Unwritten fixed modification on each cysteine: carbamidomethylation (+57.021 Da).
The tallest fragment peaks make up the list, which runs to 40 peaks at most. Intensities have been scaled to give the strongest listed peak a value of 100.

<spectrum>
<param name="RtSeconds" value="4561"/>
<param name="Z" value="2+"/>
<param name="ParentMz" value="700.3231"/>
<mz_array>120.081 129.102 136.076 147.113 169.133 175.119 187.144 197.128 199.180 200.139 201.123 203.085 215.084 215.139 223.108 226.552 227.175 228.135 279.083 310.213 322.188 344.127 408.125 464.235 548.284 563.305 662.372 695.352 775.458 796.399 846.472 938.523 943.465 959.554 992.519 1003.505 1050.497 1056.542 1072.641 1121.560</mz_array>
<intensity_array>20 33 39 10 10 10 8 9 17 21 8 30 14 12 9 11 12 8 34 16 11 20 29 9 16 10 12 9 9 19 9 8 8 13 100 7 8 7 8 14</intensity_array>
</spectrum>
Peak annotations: 175.119 = y1 +R | 322.188 = y2 +F | 548.284 = y4 +PE | 695.352 = y5 +F | 796.399 = y6 +T | 992.519 = y8 +PV | 1121.560 = y9 +E | 279.083 = b2 +M[Oxidation]M | 408.125 = b3 +E | 215.084 = b2-CH4SO | 344.127 = b3-CH4SO | 120.081 = immonium F
Suggested sequence: M[Oxidation]MEPVTFPEFR (confidence 50%); MM[Oxidation]EPVTFPEFR (confidence 45%)
Protein's organism: Fervidobacterium pennivorans

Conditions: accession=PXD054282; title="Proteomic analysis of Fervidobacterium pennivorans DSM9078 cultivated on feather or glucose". Sample from Fervidobacterium pennivorans DSM 9078. Sample details: strain: DSM 9078; genome: CP003260. Cleaved with trypsin. Measurements were performed with Orbitrap Exploris 480 as the instrument.